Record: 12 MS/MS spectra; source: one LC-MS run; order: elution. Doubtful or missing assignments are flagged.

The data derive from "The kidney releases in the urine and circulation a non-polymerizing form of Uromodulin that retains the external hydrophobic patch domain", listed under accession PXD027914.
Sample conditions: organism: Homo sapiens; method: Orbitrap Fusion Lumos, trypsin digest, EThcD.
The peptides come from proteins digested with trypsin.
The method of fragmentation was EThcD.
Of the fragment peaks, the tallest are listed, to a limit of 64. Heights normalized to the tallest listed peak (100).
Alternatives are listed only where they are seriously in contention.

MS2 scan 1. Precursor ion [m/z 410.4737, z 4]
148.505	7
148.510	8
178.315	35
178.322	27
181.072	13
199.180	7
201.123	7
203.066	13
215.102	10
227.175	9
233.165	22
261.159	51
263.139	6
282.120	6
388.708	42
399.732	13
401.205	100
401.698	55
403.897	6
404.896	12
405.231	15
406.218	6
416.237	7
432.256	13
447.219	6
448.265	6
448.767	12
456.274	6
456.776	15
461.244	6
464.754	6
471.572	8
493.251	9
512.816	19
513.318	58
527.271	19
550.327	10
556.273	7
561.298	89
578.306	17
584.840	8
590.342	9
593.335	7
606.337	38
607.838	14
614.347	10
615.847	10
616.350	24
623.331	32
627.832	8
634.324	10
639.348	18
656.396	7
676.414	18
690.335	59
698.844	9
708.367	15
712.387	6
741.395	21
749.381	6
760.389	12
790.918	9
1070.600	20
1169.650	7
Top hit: LLERFDHTQPQVR, favoured
Identified fragments:
  471.572 y11+++
  712.387 z6
  556.273 z9++
  634.324 z10++
  698.844 z11++
  227.175 b2
  676.414 c5
  464.754 c7++
  627.832 c10++
  741.395 c12++
  199.180 a2
  406.218 precursor-NH3++++

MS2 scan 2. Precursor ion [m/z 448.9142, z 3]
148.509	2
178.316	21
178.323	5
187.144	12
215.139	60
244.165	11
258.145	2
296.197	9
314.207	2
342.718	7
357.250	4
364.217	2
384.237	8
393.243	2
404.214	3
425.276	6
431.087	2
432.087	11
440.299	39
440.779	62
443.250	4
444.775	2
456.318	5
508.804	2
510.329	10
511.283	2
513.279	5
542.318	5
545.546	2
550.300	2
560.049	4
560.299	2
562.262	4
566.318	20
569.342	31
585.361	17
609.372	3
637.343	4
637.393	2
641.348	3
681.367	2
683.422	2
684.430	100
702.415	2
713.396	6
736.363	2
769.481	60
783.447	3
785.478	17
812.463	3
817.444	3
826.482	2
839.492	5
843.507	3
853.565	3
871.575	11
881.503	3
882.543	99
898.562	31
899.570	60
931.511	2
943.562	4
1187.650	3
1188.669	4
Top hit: no confident match
Some peaks fit a peptide that may have been co-isolated: LTVEVLPK [z=2] - b2 215.139, y2 244.165, b3 314.207, y3 357.250, b4 443.250, y4 456.318, b5 542.318, y5 585.361, y6 684.430, y7 785.478

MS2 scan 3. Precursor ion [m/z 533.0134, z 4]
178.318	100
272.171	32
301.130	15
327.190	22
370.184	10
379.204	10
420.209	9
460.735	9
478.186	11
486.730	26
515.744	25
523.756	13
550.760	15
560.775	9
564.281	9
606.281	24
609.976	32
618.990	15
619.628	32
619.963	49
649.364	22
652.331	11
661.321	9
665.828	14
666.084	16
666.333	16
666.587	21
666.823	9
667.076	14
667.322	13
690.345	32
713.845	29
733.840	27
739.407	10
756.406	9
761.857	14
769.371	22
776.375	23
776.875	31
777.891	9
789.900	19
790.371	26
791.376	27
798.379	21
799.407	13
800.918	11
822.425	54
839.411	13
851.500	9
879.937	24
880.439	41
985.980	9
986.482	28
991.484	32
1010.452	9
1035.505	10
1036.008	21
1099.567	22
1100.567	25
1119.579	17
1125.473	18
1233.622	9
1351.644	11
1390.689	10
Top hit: no peptide assigned

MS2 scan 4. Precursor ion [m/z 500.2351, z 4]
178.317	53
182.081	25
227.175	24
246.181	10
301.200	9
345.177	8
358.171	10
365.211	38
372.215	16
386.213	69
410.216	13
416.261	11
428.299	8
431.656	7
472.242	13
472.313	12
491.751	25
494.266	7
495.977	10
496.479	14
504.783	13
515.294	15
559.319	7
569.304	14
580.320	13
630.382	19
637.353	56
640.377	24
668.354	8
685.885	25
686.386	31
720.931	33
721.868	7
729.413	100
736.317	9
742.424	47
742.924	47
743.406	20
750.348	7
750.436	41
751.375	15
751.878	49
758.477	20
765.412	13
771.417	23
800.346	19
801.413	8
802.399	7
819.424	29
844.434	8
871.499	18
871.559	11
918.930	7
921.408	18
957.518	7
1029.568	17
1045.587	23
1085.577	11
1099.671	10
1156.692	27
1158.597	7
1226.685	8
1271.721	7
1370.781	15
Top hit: unassigned

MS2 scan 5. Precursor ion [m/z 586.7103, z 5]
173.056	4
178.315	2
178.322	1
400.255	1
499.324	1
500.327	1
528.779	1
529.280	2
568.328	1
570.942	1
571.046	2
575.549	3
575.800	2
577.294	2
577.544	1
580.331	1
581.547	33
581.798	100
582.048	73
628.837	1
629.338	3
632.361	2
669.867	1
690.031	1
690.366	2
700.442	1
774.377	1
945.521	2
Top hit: not identified

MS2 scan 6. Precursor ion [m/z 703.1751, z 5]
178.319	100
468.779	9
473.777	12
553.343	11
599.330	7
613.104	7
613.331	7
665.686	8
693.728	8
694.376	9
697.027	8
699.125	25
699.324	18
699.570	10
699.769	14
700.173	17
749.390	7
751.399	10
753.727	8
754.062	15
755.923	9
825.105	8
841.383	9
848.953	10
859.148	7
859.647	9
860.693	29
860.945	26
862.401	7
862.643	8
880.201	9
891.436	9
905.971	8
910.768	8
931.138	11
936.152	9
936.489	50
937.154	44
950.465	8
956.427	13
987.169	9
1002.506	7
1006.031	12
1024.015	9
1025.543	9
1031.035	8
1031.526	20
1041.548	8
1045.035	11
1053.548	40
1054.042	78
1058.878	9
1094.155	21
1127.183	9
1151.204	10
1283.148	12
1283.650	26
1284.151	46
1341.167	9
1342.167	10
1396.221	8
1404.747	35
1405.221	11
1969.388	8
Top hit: unknown

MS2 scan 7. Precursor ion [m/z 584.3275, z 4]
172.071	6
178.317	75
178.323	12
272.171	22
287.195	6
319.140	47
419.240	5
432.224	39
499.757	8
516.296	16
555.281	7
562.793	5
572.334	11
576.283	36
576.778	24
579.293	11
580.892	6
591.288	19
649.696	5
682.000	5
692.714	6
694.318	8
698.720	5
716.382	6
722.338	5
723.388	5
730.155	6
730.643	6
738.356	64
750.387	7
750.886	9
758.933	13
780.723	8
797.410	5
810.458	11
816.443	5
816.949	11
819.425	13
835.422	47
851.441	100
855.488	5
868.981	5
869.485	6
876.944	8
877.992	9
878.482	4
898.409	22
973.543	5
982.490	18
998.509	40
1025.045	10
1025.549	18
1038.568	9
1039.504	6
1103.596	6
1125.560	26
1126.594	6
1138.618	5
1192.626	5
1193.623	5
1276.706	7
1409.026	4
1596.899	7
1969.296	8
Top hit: IEFPVTDYPIKVISDTGVGRK, favoured
Identified fragments:
  819.425 y8
  516.296 y10++
  287.195 z2
  716.382 z7
  572.334 z11++
  758.933 z14++
  816.443 z15++
  1038.568 z19++
  692.714 z19+++
  982.490 c8
  1192.626 c10
  810.458 c14++
  1025.045 c19++
  1025.549 c19++ M+1
  1193.623 c10 M+1
Probably co-isolated: NGFLFDGFPR [z=2] - b2 172.071, y2 272.171, b3 319.140, y3 419.240, b4 432.224, b5 579.293, y5 591.288, b6 694.318, y6 738.356, y7 851.441, b8 898.409, y8 998.509

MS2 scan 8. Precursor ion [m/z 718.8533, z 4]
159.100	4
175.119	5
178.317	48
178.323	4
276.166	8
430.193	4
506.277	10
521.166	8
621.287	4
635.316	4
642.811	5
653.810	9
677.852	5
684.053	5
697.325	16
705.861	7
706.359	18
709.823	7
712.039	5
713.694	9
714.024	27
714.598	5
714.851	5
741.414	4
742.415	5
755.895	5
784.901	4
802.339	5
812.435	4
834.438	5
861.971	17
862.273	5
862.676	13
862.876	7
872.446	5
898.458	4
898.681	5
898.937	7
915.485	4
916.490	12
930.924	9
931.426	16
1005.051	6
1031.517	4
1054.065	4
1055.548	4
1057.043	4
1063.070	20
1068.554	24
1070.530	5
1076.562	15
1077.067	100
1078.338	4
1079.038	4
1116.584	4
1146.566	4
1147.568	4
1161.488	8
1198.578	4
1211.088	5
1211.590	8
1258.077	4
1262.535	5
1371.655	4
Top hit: unassigned

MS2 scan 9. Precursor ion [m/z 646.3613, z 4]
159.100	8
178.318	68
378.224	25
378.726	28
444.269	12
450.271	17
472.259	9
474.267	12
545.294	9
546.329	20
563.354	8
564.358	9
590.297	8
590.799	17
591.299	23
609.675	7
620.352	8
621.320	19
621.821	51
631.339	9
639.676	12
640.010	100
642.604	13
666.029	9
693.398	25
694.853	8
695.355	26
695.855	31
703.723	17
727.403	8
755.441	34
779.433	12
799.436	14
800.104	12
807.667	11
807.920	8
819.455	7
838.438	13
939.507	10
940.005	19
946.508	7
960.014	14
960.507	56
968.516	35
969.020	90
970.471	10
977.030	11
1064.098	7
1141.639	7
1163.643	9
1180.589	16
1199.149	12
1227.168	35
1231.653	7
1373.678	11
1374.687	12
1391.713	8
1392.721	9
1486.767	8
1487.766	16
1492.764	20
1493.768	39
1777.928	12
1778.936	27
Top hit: none found

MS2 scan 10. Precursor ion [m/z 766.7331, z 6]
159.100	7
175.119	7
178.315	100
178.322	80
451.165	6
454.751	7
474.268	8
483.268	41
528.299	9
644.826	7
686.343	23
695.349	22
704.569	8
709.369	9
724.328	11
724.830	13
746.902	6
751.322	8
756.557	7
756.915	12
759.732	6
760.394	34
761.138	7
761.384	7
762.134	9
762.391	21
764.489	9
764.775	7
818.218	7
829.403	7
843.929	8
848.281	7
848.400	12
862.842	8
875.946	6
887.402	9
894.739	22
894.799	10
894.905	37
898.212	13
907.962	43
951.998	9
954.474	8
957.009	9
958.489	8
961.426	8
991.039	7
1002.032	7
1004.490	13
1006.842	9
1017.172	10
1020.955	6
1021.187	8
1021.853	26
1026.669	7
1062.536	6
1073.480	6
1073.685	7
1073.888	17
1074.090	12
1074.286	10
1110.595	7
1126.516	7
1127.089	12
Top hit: no peptide assigned

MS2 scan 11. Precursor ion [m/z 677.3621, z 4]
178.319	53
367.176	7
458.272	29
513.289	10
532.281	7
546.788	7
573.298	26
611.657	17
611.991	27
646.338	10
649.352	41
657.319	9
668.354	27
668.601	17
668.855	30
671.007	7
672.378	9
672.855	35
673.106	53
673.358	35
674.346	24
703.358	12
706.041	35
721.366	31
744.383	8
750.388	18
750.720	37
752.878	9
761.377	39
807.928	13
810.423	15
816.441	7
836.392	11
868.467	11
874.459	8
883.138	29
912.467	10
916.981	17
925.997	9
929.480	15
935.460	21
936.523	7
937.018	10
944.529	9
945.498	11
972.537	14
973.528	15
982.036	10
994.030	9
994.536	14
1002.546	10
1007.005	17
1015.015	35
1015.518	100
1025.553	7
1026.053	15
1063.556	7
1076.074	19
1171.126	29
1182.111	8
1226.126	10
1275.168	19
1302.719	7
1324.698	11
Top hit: unidentified

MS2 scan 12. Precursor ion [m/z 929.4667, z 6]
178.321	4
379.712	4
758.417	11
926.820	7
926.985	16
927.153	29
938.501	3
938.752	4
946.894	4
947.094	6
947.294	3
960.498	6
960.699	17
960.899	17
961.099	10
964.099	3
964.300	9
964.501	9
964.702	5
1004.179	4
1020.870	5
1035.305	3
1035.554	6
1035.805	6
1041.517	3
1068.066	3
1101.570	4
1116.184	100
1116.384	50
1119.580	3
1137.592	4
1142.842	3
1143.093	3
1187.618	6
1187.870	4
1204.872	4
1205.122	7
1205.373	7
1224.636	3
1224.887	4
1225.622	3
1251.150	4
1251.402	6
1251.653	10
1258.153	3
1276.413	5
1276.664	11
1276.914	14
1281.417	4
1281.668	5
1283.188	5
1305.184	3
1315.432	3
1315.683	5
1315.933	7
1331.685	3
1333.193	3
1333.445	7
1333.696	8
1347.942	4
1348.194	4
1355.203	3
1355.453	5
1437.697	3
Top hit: not identified